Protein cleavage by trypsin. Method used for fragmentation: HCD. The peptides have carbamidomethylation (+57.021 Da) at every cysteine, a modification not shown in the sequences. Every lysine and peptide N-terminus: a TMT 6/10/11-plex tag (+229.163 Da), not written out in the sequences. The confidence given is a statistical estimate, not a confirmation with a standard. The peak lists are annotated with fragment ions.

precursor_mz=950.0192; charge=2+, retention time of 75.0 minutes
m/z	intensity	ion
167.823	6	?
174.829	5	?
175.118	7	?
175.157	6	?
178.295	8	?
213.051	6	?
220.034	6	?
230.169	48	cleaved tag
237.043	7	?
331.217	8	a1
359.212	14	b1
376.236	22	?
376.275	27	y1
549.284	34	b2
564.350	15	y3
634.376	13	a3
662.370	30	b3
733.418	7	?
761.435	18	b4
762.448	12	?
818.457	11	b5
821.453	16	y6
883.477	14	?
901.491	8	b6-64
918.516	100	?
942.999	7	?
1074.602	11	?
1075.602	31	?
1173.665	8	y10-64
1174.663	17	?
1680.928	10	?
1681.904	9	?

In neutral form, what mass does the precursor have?
1898.024 Da, found by subtracting 1.00728 from the m/z and multiplying the difference by 2.

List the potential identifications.
EW(kyn)LVGM(ox)LGAESTK
Match confidence: 0.90
Other contenders: nothing close

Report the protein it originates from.
DNA topoisomerase 2-beta (TOP2B, Q02880, Homo sapiens), residues 1056 to 1068; it is shared, with other genes numbering 1.